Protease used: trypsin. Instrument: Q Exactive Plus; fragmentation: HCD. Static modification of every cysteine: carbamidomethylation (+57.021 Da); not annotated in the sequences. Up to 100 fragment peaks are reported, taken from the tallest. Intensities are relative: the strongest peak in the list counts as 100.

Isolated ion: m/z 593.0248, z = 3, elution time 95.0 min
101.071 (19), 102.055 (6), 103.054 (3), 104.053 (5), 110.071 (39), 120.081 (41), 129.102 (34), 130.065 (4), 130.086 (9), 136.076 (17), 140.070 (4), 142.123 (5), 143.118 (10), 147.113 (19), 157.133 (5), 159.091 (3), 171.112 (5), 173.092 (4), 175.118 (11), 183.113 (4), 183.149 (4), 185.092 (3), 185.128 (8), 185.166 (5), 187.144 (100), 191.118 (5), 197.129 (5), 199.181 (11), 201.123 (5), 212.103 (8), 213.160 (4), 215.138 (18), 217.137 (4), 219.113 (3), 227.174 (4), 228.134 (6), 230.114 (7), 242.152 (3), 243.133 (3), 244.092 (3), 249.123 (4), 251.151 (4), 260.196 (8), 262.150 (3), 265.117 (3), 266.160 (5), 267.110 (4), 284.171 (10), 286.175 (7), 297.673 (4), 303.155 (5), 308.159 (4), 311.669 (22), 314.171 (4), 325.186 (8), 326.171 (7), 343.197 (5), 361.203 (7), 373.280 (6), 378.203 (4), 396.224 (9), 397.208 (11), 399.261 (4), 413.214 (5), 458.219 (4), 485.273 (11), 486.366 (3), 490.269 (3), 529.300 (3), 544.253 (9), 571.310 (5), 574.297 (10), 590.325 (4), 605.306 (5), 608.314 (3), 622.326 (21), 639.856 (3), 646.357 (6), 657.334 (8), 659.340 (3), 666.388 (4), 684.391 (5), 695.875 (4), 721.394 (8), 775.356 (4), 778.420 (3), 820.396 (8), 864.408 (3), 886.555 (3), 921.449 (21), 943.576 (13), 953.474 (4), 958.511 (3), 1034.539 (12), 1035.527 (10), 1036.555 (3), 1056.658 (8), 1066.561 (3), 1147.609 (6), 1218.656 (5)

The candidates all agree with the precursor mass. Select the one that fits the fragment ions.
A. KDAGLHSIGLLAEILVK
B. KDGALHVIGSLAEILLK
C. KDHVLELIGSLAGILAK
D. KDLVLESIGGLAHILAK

Choice B, KDGALHVIGSLAEILLK. Count of matched b and y ions: 4 for A, 14 for B, 1 for C and 1 for D.

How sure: near certain
Annotation: Imm-E = 102.06 | Imm-H = 110.07 | y1-H2O = 129.10 | y1-NH3 = 130.09 | y1 = 147.11 | y3^2 = 187.14 | internal GAL = 242.15 | internal DGA = 244.09 | y2 = 260.20 | b6-NH3^2 = 303.16 | b6^2 = 311.67 | internal LAE = 314.17 | b7^2 = 361.20 | y3 = 373.28 | b5 = 485.27 | y4 = 486.37 | b6-NH3 = 605.31 | b6 = 622.33 | b13^2 = 646.36 | b7 = 721.39 | y8 = 886.56 | y9 = 943.58 | y10 = 1056.66